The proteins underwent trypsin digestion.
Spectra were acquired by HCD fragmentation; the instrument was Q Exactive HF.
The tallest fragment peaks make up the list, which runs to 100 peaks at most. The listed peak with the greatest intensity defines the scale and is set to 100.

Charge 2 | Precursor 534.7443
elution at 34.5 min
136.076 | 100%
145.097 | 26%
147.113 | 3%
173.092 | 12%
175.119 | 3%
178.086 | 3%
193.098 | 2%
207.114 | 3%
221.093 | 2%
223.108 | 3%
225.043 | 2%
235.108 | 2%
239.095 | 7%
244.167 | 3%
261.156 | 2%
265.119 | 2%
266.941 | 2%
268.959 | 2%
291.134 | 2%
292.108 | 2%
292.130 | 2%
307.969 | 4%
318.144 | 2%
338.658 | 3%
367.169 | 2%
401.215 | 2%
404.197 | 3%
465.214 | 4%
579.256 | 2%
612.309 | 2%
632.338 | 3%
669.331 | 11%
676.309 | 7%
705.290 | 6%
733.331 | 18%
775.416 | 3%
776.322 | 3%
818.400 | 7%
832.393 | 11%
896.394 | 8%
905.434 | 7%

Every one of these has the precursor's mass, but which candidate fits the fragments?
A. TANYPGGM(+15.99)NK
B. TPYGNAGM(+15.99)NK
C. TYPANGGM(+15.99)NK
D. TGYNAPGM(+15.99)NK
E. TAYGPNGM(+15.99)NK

Which one? E, TAYGPNGM(+15.99)NK. Matches (b and y ions) = 5 for A, 3 for B, 4 for C, 3 for D and 10 for E.

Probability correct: 99%
Labelled peaks: 147.11: y1; 261.16: y2; 465.21: y4; 579.26: y5; 676.31: y6; 338.66: y6²⁺; 733.33: y7; 367.17: y7²⁺; 896.39: y8; 173.09: b2; 401.22: y4-CH4SO; 612.31: y6-CH4SO; 669.33: y7-CH4SO; 832.39: y8-CH4SO; 318.14: b3-H2O; 145.10: a2; 193.10: int YG-CO; 207.11: int AY-CO; 221.09: int YG; 235.11: int AY; 292.13: int AYG; 136.08: immonium Y